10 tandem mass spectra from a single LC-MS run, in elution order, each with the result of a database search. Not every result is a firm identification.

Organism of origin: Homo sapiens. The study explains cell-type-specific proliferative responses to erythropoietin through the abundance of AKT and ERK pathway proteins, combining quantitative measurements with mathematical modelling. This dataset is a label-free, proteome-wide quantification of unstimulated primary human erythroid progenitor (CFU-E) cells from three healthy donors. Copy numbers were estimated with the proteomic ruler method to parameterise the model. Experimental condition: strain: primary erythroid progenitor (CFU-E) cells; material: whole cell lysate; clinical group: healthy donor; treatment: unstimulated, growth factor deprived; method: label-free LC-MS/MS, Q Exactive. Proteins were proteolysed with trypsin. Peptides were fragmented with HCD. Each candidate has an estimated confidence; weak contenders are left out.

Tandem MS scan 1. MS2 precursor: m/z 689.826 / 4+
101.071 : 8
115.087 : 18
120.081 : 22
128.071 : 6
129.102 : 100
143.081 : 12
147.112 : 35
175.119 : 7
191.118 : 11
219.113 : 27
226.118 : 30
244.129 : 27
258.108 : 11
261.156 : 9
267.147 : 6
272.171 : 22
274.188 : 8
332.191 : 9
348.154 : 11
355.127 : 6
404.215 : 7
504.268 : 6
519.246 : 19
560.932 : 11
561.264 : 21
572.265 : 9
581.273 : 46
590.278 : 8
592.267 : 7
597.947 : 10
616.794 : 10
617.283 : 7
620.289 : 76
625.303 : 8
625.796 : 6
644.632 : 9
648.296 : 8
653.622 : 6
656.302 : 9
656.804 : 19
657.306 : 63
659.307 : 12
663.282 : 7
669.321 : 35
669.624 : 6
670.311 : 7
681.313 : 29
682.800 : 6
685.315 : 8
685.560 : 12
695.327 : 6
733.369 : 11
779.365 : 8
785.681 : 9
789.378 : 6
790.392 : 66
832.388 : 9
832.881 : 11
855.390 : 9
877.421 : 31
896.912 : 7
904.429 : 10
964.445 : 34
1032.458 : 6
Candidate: AADKPADQGAEKHEGTGQSSGITDQEK picked at isotope +1 - strong; or AADKPADQ[Deamidated]GAEKHEGTGQSSGITDQEK - very weak
The extra dalton could be deamidation or an isotope peak.
Peak labels (first sequence): 101.071 = immonium Q; 115.087 = a2; 129.102 = y1-18; 143.081 = b2; 147.112 = y1; 258.108 = b3; 404.215 = y3; 519.246 = y4; 597.947 = b18^3; 616.794 = y12-18^2; 617.283 = y12-17^2; 620.289 = y5; 625.303 = y24^4; 625.796 = y12^2; 669.321 = b7; 685.315 = prec-17^4; 685.560 = prec-17^4+i; 733.369 = y6; 779.365 = b8-18; 790.392 = y7; 832.388 = b17^2; 877.421 = y8

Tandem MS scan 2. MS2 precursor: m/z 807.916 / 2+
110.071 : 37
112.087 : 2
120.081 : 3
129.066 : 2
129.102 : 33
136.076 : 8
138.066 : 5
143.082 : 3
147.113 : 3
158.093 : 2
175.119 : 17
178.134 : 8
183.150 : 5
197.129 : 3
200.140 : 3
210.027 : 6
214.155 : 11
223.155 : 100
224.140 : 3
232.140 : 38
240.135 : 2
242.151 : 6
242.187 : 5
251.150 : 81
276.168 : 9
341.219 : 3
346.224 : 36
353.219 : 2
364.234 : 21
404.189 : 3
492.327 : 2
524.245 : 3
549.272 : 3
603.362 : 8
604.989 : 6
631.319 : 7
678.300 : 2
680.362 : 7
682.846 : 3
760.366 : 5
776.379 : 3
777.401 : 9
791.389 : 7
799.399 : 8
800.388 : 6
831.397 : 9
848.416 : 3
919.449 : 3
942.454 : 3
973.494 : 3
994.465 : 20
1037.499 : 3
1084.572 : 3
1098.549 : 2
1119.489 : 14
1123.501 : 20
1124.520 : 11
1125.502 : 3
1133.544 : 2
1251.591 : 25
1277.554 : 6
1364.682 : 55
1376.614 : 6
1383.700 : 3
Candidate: HIIKEYAENIGDGR - very strong
Peak labels: 110.071 = immonium H; 112.087 = immonium R-17; 136.076 = immonium Y; 158.093 = y1-17; 175.119 = y1; 223.155 = a2; 232.140 = y2; 242.187 = int(IK); 251.150 = b2; 346.224 = b3-18; 364.234 = b3; 404.189 = y4; 492.327 = b4; 603.362 = b5-18; 631.319 = y6; 682.846 = y12^2; 760.366 = y7; 799.399 = prec-17^2; 831.397 = y8; 994.465 = y9; 1098.549 = b9; 1123.501 = y10; 1251.591 = y11; 1364.682 = y12; 1383.700 = b12

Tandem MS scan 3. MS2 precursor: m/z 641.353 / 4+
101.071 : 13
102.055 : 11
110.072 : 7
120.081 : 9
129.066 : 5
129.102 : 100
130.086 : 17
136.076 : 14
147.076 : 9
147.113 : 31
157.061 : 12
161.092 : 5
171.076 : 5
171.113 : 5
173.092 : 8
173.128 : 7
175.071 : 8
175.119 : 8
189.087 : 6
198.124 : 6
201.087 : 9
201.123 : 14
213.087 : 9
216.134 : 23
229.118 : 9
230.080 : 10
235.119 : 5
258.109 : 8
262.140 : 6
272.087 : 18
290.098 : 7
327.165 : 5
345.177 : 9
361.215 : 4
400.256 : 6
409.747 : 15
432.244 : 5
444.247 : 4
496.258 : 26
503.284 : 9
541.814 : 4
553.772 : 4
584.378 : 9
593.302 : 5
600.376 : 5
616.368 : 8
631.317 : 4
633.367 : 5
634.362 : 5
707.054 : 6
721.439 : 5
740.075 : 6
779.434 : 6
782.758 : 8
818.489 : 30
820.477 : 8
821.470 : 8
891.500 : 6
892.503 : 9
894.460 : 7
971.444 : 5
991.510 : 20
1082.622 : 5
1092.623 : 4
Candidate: SKEVINRPFTNESLQPHALGPVK picked at isotope +1 - strong
Peak labels: 101.071 = immonium Q; 102.055 = immonium E; 110.072 = immonium H; 120.081 = immonium F; 129.102 = y1-18; 130.086 = y1-17; 147.113 = y1; 173.092 = b3^2; 198.124 = b2-18; 216.134 = b2; 327.165 = b3-18; 345.177 = b3; 400.256 = y4; 409.747 = y8^2; 444.247 = b4; 584.378 = y6; 721.439 = y7; 782.758 = y21^3; 818.489 = y8

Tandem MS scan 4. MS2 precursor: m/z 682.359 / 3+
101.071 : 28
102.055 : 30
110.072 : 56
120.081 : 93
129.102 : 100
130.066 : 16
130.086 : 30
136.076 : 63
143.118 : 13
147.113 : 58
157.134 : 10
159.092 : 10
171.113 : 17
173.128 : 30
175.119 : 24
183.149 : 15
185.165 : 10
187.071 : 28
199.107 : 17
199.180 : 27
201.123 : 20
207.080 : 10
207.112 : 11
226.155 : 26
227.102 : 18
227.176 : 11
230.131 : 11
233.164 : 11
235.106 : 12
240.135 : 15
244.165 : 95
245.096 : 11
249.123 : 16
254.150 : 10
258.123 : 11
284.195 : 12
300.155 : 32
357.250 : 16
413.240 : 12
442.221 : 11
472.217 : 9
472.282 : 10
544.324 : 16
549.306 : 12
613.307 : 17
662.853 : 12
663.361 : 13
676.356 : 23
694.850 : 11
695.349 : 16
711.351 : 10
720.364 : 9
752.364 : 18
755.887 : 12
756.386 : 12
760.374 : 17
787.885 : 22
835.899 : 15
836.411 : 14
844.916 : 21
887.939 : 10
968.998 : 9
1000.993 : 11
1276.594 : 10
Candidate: EGILIKDFLDEHYDIPK - very strong
Peak labels: 102.055 = a1; 110.072 = immonium H; 120.081 = immonium F; 129.102 = y1-18; 130.086 = y1-17; 136.076 = immonium Y; 143.118 = int(GI-28); 147.113 = y1; 171.113 = int(GI); 187.071 = b2; 199.180 = int(IL-28); 226.155 = y2-18; 227.176 = int(IL); 244.165 = y2; 284.195 = int(GIL); 300.155 = b3; 357.250 = y3; 413.240 = b4; 442.221 = y7-18^2; 676.356 = prec-18^3; 760.374 = y12^2; 835.899 = b14-18^2; 844.916 = b14^2

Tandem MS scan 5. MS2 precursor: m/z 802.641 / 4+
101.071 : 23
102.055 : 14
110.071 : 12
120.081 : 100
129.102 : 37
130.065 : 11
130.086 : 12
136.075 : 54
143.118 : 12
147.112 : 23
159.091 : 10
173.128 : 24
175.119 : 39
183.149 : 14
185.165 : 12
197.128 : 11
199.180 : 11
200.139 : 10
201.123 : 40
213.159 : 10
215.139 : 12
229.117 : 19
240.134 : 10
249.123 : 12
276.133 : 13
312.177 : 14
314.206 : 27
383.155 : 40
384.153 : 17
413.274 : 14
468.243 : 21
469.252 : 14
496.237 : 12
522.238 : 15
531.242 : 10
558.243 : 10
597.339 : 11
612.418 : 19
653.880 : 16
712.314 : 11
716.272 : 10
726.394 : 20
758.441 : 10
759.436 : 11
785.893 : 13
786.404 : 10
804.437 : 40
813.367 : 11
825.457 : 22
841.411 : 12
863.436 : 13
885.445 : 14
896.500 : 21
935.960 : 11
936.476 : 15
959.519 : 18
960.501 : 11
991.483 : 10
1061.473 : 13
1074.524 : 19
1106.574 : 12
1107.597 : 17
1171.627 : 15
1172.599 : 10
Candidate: RC[Carbamidomethyl]PSGPGTFTFQTAQGNDIFQAVETAIHR picked at isotope +1 - moderate; or RC[Carbamidomethyl]PSGPGTFTFQ[Deamidated]TAQGNDIFQAVETAIHR - very weak
The extra dalton could be deamidation or an isotope peak.
Peak labels (first sequence): 101.071 = immonium Q; 102.055 = immonium E; 110.071 = immonium H; 120.081 = immonium F; 175.119 = y1; 312.177 = y2; 522.238 = b10-18^2; 531.242 = b10^2; 558.243 = b5; 597.339 = y5; 712.314 = b7; 726.394 = y6; 785.893 = y14^2; 813.367 = b8; 825.457 = y7; 841.411 = y15-17^2; 885.445 = y16^2; 896.500 = y8; 935.960 = y17^2; 991.483 = y18-17^2; 1061.473 = b10; 1171.627 = y10

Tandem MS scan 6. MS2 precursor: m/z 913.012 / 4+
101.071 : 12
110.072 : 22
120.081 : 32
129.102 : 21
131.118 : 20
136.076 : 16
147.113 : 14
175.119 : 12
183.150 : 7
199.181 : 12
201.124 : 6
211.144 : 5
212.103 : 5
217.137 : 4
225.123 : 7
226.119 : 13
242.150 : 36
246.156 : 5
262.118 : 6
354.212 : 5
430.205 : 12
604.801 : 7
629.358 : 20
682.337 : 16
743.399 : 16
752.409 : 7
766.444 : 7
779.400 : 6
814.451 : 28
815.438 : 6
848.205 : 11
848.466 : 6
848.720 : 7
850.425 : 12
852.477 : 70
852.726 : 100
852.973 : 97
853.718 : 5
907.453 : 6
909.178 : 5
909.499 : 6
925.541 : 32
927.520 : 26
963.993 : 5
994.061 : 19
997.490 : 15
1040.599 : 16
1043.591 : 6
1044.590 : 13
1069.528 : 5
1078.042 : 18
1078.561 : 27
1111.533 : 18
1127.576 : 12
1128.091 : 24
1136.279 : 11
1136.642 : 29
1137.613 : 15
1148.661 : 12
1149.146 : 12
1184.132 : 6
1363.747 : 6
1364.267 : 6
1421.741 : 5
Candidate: LQPPSGTELPAFNPIVHPSAITQVLLLANPQKEK picked at isotope +1 - strong; or LQPPSGTELPAFN[Deamidated]PIVHPSAITQVLLLANPQKEK - very weak
The extra dalton could be deamidation or an isotope peak.
Peak labels (first sequence): 101.071 = immonium Q; 110.072 = immonium H; 120.081 = immonium F; 129.102 = y1-18; 147.113 = y1; 225.123 = b2-17; 242.150 = b2; 354.212 = int(PQK); 430.205 = int(PAFN); 629.358 = y5; 743.399 = y6; 814.451 = y7; 909.178 = y25^3; 909.499 = y8-18; 925.541 = y17^2; 927.520 = y8; 994.061 = y18^2; 1040.599 = y9; 1043.591 = y19^2; 1136.279 = y32^3; 1136.642 = y10-17; 1148.661 = y21^2

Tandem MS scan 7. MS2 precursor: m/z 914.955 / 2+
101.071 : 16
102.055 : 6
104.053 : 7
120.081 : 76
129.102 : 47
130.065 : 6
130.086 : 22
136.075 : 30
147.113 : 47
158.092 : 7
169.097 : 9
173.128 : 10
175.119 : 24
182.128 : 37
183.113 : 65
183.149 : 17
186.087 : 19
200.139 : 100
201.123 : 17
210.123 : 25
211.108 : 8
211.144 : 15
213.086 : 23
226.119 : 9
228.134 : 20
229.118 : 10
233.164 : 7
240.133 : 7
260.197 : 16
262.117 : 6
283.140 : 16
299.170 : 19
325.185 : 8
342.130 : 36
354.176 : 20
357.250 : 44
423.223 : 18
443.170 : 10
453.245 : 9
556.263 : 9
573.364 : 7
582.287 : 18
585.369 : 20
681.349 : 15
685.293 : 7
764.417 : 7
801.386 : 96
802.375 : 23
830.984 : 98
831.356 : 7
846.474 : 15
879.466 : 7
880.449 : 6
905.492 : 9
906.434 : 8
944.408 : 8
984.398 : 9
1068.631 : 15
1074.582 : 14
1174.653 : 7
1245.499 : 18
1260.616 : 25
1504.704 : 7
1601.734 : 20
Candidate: QVPN[Deamidated]ESFFNFFNPLK - very weak; or QVPNESFFNFFN[Deamidated]PLK - very weak; or QVPNESFFN[Deamidated]FFNPLK - very weak
These differ only in where the modification sits.
Peak labels (first sequence): 101.071 = a1; 102.055 = immonium E; 120.081 = immonium F; 129.102 = y1-18; 130.086 = y1-17; 147.113 = y1; 200.139 = a2; 210.123 = b2-18; 211.108 = b2-17; 228.134 = b2; 260.197 = y2; 325.185 = b3; 342.130 = int(PN[Deamidated]E); 357.250 = y3; 801.386 = y13^2; 879.466 = y7; 906.434 = prec-17^2; 1504.704 = y12; 1601.734 = y13

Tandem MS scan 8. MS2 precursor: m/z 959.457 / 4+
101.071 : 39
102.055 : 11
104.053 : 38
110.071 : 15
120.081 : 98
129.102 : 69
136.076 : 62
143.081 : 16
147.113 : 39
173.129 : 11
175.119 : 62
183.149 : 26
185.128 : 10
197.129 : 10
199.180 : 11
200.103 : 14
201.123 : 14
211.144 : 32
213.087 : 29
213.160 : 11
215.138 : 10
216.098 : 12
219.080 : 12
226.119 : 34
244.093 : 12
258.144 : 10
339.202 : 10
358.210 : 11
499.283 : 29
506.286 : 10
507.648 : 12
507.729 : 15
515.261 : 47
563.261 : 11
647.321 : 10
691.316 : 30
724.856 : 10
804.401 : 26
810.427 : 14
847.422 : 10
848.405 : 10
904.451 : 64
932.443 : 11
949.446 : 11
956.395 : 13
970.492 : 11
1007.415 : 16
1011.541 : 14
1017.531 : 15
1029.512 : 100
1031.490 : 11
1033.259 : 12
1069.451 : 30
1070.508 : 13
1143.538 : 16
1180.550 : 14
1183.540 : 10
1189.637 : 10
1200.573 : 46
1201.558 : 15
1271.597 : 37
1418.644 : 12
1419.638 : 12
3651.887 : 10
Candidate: SMMQSLSQNPDLAAQMMLNNPLFAGNPQLQEQMR picked at isotope +1 - strong
Peak labels: 101.071 = immonium Q; 102.055 = immonium E; 104.053 = immonium M; 120.081 = immonium F; 175.119 = y1; 219.080 = b2; 339.202 = int(PQL); 358.210 = int(PLF); 515.261 = y8^2; 563.261 = y4; 691.316 = y5; 804.401 = y6; 1007.415 = b9; 1029.512 = y8; 1143.538 = y9; 1180.550 = y20^2; 1183.540 = y10-17; 1200.573 = y10; 1271.597 = y11

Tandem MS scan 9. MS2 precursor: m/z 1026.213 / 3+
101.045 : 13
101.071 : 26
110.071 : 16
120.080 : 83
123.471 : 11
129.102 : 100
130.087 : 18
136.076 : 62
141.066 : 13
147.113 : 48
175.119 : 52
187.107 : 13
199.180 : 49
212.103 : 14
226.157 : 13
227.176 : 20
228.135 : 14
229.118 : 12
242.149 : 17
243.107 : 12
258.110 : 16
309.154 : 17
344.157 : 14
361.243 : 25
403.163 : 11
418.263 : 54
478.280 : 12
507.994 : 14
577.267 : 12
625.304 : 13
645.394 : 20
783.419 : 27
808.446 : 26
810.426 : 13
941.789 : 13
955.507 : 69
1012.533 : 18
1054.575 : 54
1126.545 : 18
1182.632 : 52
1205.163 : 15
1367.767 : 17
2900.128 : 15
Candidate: LLEQGLETQNPTQ[Deamidated]VGTALQVFYNLGTLK - weak; or LLEQGLETQN[Deamidated]PTQVGTALQVFYNLGTLK - very weak; or LLEQGLETQNPTQVGTALQ[Deamidated]VFYNLGTLK - very weak; or LLEQGLETQNPTQVGTALQVFYNLGTLK picked at isotope +1 - very weak
Peak labels (first sequence): 101.071 = immonium Q; 120.080 = immonium F; 129.102 = y1-18; 130.087 = y1-17; 136.076 = immonium Y; 147.113 = y1; 199.180 = a2; 212.103 = int(NP); 227.176 = b2; 228.135 = int(QV); 229.118 = int(Q[Deamidated]V); 242.149 = int(LQ); 243.107 = int(QN); 361.243 = y3; 418.263 = y4; 645.394 = y6; 783.419 = b7; 808.446 = y7; 955.507 = y8; 1012.533 = b9; 1054.575 = y9; 1126.545 = b10; 1182.632 = y10

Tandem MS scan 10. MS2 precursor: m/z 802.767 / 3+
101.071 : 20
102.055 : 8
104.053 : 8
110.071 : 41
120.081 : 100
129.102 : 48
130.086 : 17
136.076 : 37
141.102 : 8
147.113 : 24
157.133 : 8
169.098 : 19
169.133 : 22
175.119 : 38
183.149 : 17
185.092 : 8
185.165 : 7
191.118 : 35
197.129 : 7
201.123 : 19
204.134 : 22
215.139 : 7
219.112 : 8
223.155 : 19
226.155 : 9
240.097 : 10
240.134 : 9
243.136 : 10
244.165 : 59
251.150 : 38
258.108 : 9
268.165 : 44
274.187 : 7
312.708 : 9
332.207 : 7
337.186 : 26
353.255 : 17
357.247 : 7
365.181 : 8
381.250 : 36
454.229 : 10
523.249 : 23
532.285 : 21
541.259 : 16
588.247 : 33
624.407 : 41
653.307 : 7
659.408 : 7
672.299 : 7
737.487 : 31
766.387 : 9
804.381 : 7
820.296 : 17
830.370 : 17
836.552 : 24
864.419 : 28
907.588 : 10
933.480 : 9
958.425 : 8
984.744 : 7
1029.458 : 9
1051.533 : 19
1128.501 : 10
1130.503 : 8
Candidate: EGPVASPPFMDLEQAVLPAVIPK picked at isotope +1 - strong
Peak labels: 101.071 = immonium Q; 102.055 = a1; 104.053 = immonium M; 120.081 = immonium F; 129.102 = y1-18; 130.086 = y1-17; 147.113 = y1; 226.155 = y2-18; 244.165 = y2; 268.165 = int(PVA); 312.708 = y6^2; 357.247 = y3; 365.181 = b4-18; 381.250 = int(AVLP); 454.229 = b5; 523.249 = b6-18; 541.259 = b6; 588.247 = int(PPFMD); 624.407 = y6; 737.487 = y7; 836.552 = y8; 864.419 = b9-18; 907.588 = y9; 1128.501 = b11